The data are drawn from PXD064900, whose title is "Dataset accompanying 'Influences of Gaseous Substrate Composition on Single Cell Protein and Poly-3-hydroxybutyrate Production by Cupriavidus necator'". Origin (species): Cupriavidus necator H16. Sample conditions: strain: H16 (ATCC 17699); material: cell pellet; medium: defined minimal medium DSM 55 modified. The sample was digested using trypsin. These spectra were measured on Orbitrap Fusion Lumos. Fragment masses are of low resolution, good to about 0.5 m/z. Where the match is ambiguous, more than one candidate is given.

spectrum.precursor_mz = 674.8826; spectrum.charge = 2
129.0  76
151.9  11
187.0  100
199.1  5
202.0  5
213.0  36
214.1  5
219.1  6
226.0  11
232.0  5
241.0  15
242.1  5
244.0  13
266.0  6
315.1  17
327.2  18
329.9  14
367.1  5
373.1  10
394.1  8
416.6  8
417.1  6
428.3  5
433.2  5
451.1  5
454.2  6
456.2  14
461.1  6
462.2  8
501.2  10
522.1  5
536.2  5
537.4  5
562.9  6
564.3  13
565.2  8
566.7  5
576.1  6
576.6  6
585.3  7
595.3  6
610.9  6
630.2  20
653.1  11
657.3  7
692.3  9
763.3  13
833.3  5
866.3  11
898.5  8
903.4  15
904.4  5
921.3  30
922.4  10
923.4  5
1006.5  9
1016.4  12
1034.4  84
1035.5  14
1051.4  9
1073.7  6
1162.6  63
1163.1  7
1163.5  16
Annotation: 187.0 -> y2; 315.1 -> y3; 428.3 -> y4; 657.3 -> y7; 898.5 -> y9; 266.0 -> b3; 394.1 -> b4; 451.1 -> b5; 564.3 -> b6; 692.3 -> b7; 763.3 -> b8; 921.3 -> b10; 1034.4 -> b11; 1162.6 -> b12; 151.9 -> b2-17; 433.2 -> b5-18; 833.3 -> b9-17; 903.4 -> b10-18; 1016.4 -> b11-18; 536.2 -> a6; 1006.5 -> a11; 922.4 -> b10 isotope; 1035.5 -> b11 isotope
Top hit: (-17.03)-QGPKGLQASAIKPA
Est. probability: 0.99
Mods: cyclisation to pyroglutamate on the N-terminus; Chemical formula: C60H101N17O18; Error: -0.3 ppm; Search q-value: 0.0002; Source protein: Cold shock-like protein CspA (H16_B0002, Q0K5B6); Position in protein: 54-67; Species: Cupriavidus necator; Stretches of unproven order: Q1-P3, S9-A10, P13-A14